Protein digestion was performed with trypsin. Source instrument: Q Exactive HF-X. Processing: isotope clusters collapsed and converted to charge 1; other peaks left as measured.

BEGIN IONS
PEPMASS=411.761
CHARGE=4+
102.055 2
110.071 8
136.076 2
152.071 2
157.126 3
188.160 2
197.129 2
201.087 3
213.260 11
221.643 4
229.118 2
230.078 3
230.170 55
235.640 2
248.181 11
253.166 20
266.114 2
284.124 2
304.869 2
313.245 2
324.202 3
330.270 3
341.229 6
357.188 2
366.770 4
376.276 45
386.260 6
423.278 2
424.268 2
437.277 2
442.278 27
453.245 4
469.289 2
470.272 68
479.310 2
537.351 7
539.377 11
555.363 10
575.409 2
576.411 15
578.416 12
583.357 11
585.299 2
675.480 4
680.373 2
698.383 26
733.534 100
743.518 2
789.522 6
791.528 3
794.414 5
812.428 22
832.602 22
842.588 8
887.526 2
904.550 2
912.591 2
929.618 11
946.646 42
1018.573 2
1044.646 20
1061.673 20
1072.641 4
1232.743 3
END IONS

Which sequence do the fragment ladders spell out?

The precursor ion (m/z 411.761, charge 4+) has a neutral mass of 1643.015 Da.

y fragments, read from the C-terminus, starting with one water and one proton (19.018):
y1 376.276: +357.258 = K(+229.16)
y2 733.534: +357.258 = K(+229.16)
y3 832.602: +99.068 = V
y4 946.646: +114.044 = N
y5 1061.673: +115.027 = D
Final y -> MH+: 582.35 = residues left unassigned

b-ion ladder, read starting at the N-terminus, from a single proton (1.007):
b(n) 341.229: +340.222 = residues left unassigned
b(n) 470.272: +129.043 = E
b(n) 583.357: +113.085 = L/I
b(n) 698.383: +115.026 = D
b(n) 812.428: +114.045 = N
Final b -> MH+ less water: 813.58 = residues left unassigned

These steps get as far as <340.222>ELDNVK[+229.1629]K[+229.1629], leaving the gaps open. L is written for L/I.

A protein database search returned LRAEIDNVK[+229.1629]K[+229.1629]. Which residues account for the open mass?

Gap 340.222 -> LRA (340.222)
The whole peptide comes to 1643.014 Da, against 1643.015 measured.

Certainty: secure
Fragment assignments: 102.055 = imm(E) | 201.087 = int(AE) | 229.118 = int(ID) | 230.078 = int(DN) | 230.170 = intact tag | 235.640 = b4++ | 253.166 = b2-NH3 | 324.202 = b3-NH3 | 341.229 = b3 | 357.188 = int(RAE) | 376.276 = y1 | 442.278 = a4 | 453.245 = b4-NH3 | 470.272 = b4 | 555.363 = a5 | 583.357 = b5 | 680.373 = b6-H2O | 698.383 = b6 | 733.534 = y2 | 794.414 = b7-H2O | 812.428 = b7 | 832.602 = y3 | 929.618 = y4-NH3 | 946.646 = y4 | 1044.646 = y5-NH3 | 1061.673 = y5